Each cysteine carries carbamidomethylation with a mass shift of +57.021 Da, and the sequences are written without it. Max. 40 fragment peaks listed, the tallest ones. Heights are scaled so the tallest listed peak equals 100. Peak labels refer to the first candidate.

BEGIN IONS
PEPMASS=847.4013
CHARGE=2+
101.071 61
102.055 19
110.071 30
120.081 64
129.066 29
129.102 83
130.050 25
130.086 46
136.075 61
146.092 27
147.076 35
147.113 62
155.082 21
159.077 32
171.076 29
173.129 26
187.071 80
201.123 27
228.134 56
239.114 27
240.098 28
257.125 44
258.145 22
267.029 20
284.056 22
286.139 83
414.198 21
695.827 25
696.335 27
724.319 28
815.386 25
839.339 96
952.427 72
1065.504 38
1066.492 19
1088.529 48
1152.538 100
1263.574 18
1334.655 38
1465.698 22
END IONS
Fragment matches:
y1 +K	147.113
y6	724.319
y7 +D	839.339
y8 +I	952.427
y9 +L	1065.504
y10 +S	1152.538
b2 +DA	187.071
b3 +V	286.139
b4 +Q	414.198
y1-H2O	129.102
y1-NH3	130.086
y11-NH3	1263.574
y12-H2O(2+)	695.827
a2	159.077
a3	258.145
int SL-CO	173.129
int SL	201.123
int VQ	228.134
int QQ	257.125
imm. Q	101.071
imm. E	102.055
y12-H2O(2+) isotope	696.335
Sequence: DAVQQSLIDEDM(ox)SVK (99%)
Elemental formula: C69H116N18O29S | Precursor mass error: +0.2 ppm | Matched intensity: 65% | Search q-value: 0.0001 | Protein: Desmoplakin-A (dspa, A0A8M2BID5) | Location: 1870-1884 | Protein's organism: Danio rerio | Neutral mass: 1692.788 Da

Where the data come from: The biological material was derived from Danio rerio. Protein digestion was performed with trypsin. The instrument was Q Exactive. Peaks come from MaxQuant's processed lists, in which most multiply charged fragments are given as 1+.